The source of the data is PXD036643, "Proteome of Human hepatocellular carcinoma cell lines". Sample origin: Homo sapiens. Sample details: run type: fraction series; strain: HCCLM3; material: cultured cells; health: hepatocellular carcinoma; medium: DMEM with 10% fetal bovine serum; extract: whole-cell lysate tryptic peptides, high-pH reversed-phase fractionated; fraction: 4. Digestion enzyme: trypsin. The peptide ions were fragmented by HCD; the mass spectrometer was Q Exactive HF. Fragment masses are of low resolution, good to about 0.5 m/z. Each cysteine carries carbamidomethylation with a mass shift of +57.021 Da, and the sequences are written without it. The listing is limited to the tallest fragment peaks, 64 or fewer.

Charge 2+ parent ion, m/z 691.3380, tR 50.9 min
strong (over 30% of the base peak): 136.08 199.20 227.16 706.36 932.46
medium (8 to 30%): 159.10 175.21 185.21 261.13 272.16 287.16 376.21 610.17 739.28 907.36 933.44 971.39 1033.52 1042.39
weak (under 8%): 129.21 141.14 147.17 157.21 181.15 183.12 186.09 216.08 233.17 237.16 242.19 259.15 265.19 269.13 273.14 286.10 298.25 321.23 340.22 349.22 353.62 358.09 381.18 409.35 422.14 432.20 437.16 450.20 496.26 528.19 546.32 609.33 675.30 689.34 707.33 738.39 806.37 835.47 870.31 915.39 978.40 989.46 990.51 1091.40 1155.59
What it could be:
* GGAYTPEPLSSFR - high
Modified residues: none
Precursor mass error: -4.3 ppm
Share of listed intensity explained: 46%
Bonds covered: 8 of 12
Protein match: Transmembrane protein 164 (TMEM164, Q5U3C3)
Taxon: Homo sapiens
Neutral mass: 1380.661 Da
Order taken from the database: G1-A3, S10-F12
Peak labels: 136.08: Y immonium, 157.21: y1-H2O, 175.21: y1, 186.09: b3, 321.23: a4, 349.22: b4, 422.14: a5, 432.20: b5-H2O, 450.20: b5, 496.26: y4, 609.33: y5, 689.34: y6-NH3, 706.36: y6, 707.33: y6 iso1, 835.47: y7, 915.39: y8-NH3, 932.46: y8, 933.44: y8 iso1, 1033.52: y9, 1042.39: b11-H2O